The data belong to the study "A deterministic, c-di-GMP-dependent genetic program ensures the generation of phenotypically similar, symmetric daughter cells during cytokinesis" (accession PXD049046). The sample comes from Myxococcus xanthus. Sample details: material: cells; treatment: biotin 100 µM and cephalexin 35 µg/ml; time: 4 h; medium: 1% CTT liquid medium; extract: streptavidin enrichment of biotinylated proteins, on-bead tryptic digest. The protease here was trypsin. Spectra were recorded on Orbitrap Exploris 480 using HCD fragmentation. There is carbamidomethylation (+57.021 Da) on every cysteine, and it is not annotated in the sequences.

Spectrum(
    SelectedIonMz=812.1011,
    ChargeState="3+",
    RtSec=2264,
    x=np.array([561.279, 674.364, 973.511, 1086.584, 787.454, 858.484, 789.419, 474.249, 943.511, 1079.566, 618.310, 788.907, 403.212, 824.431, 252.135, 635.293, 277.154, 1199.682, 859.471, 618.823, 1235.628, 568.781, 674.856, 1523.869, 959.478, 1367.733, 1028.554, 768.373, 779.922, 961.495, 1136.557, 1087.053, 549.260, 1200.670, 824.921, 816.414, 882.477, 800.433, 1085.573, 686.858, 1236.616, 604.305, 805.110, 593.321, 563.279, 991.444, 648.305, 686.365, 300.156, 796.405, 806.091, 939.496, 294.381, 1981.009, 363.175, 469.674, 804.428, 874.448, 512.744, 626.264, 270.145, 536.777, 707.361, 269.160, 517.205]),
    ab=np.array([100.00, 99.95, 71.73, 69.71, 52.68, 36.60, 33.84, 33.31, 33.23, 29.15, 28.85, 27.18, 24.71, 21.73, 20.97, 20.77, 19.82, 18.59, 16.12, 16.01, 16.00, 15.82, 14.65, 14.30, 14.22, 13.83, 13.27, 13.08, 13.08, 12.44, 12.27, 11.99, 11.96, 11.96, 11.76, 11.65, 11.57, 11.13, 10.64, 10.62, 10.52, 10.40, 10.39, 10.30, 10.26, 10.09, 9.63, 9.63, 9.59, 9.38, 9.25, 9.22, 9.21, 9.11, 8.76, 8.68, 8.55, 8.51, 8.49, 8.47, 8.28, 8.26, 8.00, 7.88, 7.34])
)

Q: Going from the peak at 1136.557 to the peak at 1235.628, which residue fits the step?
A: They sit 99.071 apart, and that matches valine (V) (residue mass 99.068).

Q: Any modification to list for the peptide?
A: The answer is no.

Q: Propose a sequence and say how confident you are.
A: YLSGQPHQPQVLLDALISAPMR [0.99]

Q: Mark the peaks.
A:
561.279,y5+
674.364,y6+
973.511,y9+
1086.584,y10+
787.454,y7+
858.484,y8+
474.249,y4+
943.511,y17++
1079.566,y20++
618.310,b11++
788.907,b14++
403.212,y3+
824.431,b15++
277.154,b2+
1199.682,y11+
1235.628,b11+
568.781,b10++
674.856,b12++
1523.869,y14+
1136.557,b10+
549.260,b5+
991.444,b9-NH3+
300.156,LDA internal
806.091,precursor-H2O+++
363.175,QPH internal

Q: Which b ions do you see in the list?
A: b2, b5, b10, b11, b12, b14 and b15.